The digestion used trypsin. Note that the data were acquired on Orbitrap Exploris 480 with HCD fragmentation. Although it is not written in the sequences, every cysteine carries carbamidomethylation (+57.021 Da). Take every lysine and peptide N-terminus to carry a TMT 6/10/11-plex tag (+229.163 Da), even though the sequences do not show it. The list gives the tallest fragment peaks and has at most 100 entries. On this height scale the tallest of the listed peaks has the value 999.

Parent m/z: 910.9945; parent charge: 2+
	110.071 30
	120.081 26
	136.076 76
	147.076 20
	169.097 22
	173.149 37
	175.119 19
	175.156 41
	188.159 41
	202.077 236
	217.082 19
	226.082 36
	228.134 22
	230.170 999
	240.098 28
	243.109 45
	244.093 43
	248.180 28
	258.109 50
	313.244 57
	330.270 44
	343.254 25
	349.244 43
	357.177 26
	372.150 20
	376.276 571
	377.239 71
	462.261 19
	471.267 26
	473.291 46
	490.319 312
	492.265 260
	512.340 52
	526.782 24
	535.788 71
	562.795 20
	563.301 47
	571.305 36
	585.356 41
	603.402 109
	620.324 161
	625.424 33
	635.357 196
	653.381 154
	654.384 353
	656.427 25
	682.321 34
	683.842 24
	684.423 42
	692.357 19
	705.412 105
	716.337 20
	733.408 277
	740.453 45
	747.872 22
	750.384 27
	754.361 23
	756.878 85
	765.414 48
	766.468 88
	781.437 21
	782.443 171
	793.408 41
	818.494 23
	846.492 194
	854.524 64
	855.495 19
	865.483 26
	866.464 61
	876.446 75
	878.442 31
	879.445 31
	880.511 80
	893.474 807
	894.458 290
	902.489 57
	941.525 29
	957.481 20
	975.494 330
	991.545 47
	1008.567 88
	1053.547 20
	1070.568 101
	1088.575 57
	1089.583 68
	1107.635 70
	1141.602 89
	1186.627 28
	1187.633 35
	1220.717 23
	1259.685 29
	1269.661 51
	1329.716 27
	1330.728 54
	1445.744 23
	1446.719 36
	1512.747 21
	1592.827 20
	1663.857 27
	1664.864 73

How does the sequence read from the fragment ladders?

A precursor at m/z 910.9945 with charge 2+ means a neutral mass of 1819.974 Da.

Start at 19.018 (water plus a proton) and follow the y series from the C-terminus:
y1 376.276: +357.258 = K(+229.16)
y 635.357: +259.081 = possibly C(+57.02) + V, or M + Q
y 750.384: +115.027 = D
y 878.442: +128.058 = possibly Q, or A + G
y 975.494: +97.052 = P
y 1088.575: +113.081 = L/I
y 1329.716: +241.141 = possibly L/I + Q
Spacing between the final y ion and MH+: 491.27 = possibly D + F, after taking off the terminal +229.16

Starting from a proton (1.007), the b series reads from the N-terminus:
b1 377.239: +376.232 = F with the terminal +229.16
b2 492.265: +115.026 = possibly D
b3 563.301: +71.036 = A
b4 620.324: +57.023 = G
b5 733.408: +113.084 = L/I
b6 846.492: +113.084 = L/I
b 1186.627: +340.135 = a gap, not read here

Result: F(115.026 Da)AGLLP(128.058 Da)D(259.081 Da)K, incomplete where a mass is shown. Any L could be I.

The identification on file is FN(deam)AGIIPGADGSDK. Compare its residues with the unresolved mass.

115.026: N(deam), 115.027 by calculation
128.058: GA, 128.059 by calculation
259.081: GSD, 259.080 by calculation
Total: 1819.972 Da calculated, 1819.974 Da from the precursor.

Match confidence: 99%
Annotated peaks: [(120.081, "imm F"), (230.170, "cleaved tag"), (244.093, "N(deam)AG internal"), (349.244, "a1"), (357.177, "N(deam)AGI internal"), (376.276, "y1"), (377.239, "b1"), (473.291, "y2-H2O"), (492.265, "b2"), (535.788, "y9-H2O(2+)"), (563.301, "b3"), (620.324, "b4"), (635.357, "y4"), (705.412, "a5"), (733.408, "b5"), (750.384, "y5"), (818.494, "a6"), (846.492, "b6"), (878.442, "y7"), (879.445, "y7+i"), (957.481, "y8-H2O"), (975.494, "y8"), (1070.568, "y9-H2O"), (1088.575, "y9"), (1089.583, "y9+i"), (1186.627, "b10"), (1187.633, "b10+i"), (1329.716, "y12")]